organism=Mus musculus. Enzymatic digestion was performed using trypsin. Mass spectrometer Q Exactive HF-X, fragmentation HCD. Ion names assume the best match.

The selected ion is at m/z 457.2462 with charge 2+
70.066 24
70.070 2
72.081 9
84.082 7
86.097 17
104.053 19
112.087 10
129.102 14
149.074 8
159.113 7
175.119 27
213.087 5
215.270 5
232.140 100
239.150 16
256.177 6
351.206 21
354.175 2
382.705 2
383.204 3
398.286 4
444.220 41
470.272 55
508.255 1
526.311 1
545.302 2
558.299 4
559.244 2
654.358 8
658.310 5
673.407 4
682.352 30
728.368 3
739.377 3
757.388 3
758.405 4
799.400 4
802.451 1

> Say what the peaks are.
| m/z | ion |
|---|---|
| 232.140 | y2 |
| 470.272 | b4 |
| 444.220 | y4 |
| 682.352 | b6 |
| 175.119 | y1 |
| 70.066 | P immonium |
| 239.150 | b2-NH3 |
| 112.087 | R-NH3 immonium |
| 72.081 | V immonium |
| 654.358 | a6 |
| 256.177 | b2 |
| 213.087 | int. DP |
| 658.310 | y6 |
| 739.377 | b7 |
| 559.244 | y5 |

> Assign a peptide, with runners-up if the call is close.
VRVDPDGR
Certainty: 99%